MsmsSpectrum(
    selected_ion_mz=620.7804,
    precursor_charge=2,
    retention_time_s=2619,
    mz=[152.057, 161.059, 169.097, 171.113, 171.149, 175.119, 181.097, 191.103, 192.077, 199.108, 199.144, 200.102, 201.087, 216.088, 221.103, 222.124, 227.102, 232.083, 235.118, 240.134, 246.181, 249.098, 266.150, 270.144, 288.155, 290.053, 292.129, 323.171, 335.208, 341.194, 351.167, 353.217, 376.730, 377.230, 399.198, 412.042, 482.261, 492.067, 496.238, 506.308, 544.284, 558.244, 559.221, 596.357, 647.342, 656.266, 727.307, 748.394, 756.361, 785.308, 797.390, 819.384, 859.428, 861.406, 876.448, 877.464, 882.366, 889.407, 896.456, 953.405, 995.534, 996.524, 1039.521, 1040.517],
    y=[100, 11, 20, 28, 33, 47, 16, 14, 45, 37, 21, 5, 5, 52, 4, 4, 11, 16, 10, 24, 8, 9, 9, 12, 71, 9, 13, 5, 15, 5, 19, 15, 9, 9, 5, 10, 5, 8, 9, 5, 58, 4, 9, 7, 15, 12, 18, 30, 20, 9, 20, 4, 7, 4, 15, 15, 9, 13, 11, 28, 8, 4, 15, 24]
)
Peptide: APPAGGM[+15.9949]EPEPTA 0.90
Mods: oxidation on M7 | Molecular formula: C52H81N13O20S | Monoisotopic mass: 1239.5442 Da | Share of listed intensity explained: 17% | Backbone bonds with an ion: 5 of 12 | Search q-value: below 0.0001 | Precursor neutral mass: 1239.546 Da
Peak assignments:
191.10: y2
288.16: y3
169.10: b2
266.15: b3
727.31: b8
953.41: b10
270.14: y3-H2O
496.24: y5-H2O
889.41: b10-CH4SO

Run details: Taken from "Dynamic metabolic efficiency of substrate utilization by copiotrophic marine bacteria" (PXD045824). Species listed for the study: Alteromonas macleodii and Ruegeria pomeroyi DSS-3. Experimental condition: strain: DSS-3; material: cells; medium: glucose + acetate. The proteins underwent trypsin digestion. Measurements were performed with Orbitrap Fusion as the instrument.